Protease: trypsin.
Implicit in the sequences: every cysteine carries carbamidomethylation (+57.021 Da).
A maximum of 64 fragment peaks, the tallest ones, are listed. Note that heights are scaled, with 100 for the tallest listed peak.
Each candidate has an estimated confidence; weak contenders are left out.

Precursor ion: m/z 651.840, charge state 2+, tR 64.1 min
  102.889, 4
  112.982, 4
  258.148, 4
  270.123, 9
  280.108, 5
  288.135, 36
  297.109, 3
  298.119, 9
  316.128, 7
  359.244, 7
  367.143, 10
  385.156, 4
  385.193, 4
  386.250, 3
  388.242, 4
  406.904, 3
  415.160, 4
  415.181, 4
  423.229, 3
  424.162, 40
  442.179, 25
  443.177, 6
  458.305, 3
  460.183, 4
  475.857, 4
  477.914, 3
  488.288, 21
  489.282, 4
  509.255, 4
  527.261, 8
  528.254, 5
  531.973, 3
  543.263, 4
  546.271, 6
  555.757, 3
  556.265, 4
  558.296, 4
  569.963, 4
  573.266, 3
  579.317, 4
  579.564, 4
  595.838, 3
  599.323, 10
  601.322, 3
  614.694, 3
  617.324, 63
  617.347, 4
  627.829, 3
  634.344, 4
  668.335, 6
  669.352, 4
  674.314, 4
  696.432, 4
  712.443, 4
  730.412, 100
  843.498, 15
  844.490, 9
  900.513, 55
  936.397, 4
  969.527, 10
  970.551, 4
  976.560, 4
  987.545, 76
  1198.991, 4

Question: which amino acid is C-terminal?
R, that is, arginine.

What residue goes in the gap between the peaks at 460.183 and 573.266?
Here the gap is 113.083, a match for leucine or isoleucine (L/I) with its residue mass of 113.084.

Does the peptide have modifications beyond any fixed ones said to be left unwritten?
No reportable modification.

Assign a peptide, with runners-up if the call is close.
EWSGLLEELAR (almost certain)

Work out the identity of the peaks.
a2 = 288.135, b2-18 = 298.119, b2 = 316.128, y3 = 359.244, b3-18 = 385.156, b4-18 = 442.179, b4 = 460.183, y4 = 488.288, b5 = 573.266, y5-18 = 599.323, y5 = 617.324, b6-18 = 668.335, y6 = 730.412, y7 = 843.498, y8 = 900.513, y9-18 = 969.527, y9 = 987.545

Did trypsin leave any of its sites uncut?
Zero.

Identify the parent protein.
ATP-dependent 6-phosphofructokinase, platelet type (PFKP, Q01813), residues 140 to 150.

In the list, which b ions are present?
b2, b4 and b5.